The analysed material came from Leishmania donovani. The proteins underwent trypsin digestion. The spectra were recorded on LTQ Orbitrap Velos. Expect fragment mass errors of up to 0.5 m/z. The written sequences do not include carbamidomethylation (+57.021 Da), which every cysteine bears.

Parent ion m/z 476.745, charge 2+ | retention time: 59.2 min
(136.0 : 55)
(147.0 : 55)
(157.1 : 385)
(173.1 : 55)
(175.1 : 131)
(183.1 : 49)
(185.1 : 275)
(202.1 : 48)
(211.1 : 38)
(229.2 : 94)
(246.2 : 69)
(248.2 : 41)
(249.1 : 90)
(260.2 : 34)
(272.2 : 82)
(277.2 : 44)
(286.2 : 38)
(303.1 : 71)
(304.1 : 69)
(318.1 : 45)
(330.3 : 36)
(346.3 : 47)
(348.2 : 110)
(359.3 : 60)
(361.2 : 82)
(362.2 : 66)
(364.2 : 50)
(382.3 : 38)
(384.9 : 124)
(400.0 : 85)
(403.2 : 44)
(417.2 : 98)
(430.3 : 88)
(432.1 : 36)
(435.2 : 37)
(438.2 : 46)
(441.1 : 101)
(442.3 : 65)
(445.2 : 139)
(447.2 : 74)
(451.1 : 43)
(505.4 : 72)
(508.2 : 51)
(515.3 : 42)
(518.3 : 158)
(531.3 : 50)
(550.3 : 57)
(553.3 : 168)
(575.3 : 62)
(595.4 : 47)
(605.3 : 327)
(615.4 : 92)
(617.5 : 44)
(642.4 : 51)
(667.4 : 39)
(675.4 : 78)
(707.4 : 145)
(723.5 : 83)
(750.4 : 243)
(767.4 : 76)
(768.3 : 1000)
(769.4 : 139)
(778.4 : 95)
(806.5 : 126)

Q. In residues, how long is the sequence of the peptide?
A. 8 residues.

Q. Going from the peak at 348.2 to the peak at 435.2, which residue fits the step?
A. A gap of 87.0 fits serine (S), residue mass 87.0.

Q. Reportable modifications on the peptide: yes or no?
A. No.

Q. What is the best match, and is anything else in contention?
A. ALYSDVER 0.99

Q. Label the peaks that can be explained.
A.
175.1  y1
403.2  y3
518.3  y4
605.3  y5
303.1  y5++
768.3  y6
384.9  y6++
185.1  b2
348.2  b3
435.2  b4
550.3  b5
778.4  b7
286.2  y2-H2O
330.3  b3-H2O
417.2  b4-H2O
157.1  a2
136.0  Y immonium
769.4  y6 13C

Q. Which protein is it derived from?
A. Putative tRNA binding domain family protein (CGC21_32755, A0A3S7WX09), residues 108 to 115 (not unique: other genes encoding it, 2).

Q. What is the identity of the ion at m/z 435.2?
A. The signal at m/z 435.2 is annotated b4: the first 4 residues (ALYS), charge 1+.

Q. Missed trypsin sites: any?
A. Missed cleavages: none.

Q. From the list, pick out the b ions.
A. b2, b3, b4, b5 and b7.